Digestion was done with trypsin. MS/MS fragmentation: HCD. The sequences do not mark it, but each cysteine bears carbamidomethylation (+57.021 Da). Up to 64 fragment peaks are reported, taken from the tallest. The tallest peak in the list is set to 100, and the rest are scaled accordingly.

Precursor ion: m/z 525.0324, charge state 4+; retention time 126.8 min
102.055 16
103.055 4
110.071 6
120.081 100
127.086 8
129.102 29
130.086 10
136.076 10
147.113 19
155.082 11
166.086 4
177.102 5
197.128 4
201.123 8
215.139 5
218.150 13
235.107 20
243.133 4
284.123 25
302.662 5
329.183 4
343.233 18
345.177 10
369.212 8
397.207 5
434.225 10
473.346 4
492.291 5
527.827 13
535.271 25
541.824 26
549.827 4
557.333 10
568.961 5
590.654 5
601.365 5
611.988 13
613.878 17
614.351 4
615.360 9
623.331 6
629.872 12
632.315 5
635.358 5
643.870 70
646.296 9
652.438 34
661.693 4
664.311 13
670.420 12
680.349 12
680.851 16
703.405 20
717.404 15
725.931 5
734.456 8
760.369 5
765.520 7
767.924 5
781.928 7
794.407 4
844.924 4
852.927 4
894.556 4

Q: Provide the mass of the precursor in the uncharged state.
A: In daltons, 2096.100, from (m/z − 1.00728) × 4.

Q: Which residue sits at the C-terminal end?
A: K, lysine.

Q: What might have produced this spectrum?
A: NSARIIRTAVFGFETSEAK - firm, 99%

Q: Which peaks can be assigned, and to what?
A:
| m/z | ion |
|---|---|
| 120.081 | imm. F |
| 643.870 | b12²⁺ |
| 129.102 | y1-H2O |
| 541.824 | b10²⁺ |
| 535.271 | y5 |
| 147.113 | y1 |
| 102.055 | imm. E |
| 717.404 | b13²⁺ |
| 664.311 | y6 |
| 218.150 | y2 |
| 130.086 | y1-NH3 |
| 434.225 | y4 |
| 646.296 | y6-H2O |
| 615.360 | b11²⁺ |
| 201.123 | y2-NH3 |
| 781.928 | b14²⁺ |
| 492.291 | b9²⁺ |
| 635.358 | b12-NH3²⁺ |
| 661.693 | y18³⁺ |
| 329.183 | y3-H2O |

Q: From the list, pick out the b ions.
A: b9, b10, b11, b12, b13 and b14.